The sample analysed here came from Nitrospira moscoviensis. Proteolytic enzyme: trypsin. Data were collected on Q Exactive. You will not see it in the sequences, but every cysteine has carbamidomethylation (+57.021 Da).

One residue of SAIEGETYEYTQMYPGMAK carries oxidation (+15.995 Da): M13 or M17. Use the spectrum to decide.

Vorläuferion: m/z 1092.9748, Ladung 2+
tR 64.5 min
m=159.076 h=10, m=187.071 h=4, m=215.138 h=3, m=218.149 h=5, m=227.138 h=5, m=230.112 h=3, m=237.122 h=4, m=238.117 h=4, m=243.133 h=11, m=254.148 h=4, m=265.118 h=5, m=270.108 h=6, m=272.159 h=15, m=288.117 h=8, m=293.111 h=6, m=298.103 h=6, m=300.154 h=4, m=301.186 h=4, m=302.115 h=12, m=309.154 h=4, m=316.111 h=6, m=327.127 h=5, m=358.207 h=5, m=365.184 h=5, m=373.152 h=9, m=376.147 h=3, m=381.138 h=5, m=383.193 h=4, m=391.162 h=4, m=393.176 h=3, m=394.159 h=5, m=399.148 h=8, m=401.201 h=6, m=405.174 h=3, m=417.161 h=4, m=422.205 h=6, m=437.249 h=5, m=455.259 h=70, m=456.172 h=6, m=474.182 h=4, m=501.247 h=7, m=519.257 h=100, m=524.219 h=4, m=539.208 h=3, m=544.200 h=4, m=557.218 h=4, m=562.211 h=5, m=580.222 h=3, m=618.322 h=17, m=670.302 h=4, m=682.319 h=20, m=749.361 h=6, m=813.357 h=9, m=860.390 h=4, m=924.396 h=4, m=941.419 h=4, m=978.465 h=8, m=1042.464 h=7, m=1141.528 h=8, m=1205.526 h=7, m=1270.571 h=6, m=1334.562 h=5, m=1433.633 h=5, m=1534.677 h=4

Assigned site M17: SAIEGETYEYTQMYPGM[Oxidation]AK. What is seen for y4 at 422.205, y5 at 519.257 and y6 at 682.319 fits M17 and does not fit M13.

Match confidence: 99%
Fragment annotation: b2 (159.076), internal EG (187.071), internal IE-CO (215.138), y2 (218.149), internal TQ (230.112), internal TY-CO (237.122), internal IE (243.133), b3-H2O (254.148), internal TY (265.118), internal GET-H2O (270.108), b3 (272.159), internal GET (288.117), internal YE (293.111), internal EGE-H2O (298.103), internal IEG (300.154), y3-CH4SO (301.186), internal PGM[Oxidation] (302.115), internal EGE (316.111), y4-CH4SO (358.207), y3 (365.184), internal PGM[Oxidation]A (373.152), internal ETY-H2O (376.147), b4-H2O (383.193), internal YTQ (393.176), internal ETY (394.159), b4 (401.201), y4-NH3 (405.174), internal EGET (417.161), y4 (422.205), y5-CH4SO (455.259), internal YEY (456.172), y5 (519.257), internal TYEY (557.218), y6-CH4SO (618.322), b7-H2O (670.302), y6 (682.319), y7-CH4SO (749.361), y7 (813.357), y8-NH3 (924.396), y8 (941.419), y9-CH4SO (978.465), y9 (1042.464), y10-CH4SO (1141.528), y10 (1205.526), y11-CH4SO (1270.571), y11 (1334.562), y12-CH4SO (1433.633), y13-CH4SO (1534.677)